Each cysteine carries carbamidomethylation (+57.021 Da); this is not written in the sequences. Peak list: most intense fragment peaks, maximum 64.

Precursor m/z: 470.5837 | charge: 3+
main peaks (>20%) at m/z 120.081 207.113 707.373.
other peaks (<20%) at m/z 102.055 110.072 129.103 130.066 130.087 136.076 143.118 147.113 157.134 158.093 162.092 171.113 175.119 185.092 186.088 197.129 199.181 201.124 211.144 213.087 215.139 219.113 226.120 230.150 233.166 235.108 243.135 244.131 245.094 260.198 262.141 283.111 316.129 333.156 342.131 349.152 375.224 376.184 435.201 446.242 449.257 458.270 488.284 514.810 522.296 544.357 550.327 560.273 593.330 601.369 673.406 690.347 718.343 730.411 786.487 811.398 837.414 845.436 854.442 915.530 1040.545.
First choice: M[+15.9949]YALEIEQLRK, probability 90%
Modifications: oxidation on M1; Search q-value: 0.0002; Protein's organism: Vibrio cholerae; Observed mass: 1408.729 Da
Peak identities:
129.103  y1-H2O
147.113  y1
449.257  y7-H2O 2+
673.406  y5
544.357  y4
130.087  y1-NH3
136.076  Y immonium
786.487  y6
102.055  E immonium
560.273  b5-CH4SO
283.111  a2
550.327  y9 2+
915.530  y7
514.810  y8 2+
458.270  y7 2+
Likely also present: SFNAFIDK, charge 2, m/z 471.24; its peaks: b2 235.108, y2 262.141, b3 349.152, y3 375.224, y4 522.296, y5 593.330, y6 707.373, y7 854.442

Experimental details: The specimen is from Vibrio cholerae O1 biovar El Tor str. N16961. Experimental condition: strain: N16961; material: membrane fraction; fraction: gel band 10. The protease here was trypsin. Spectra from Orbitrap Fusion Lumos.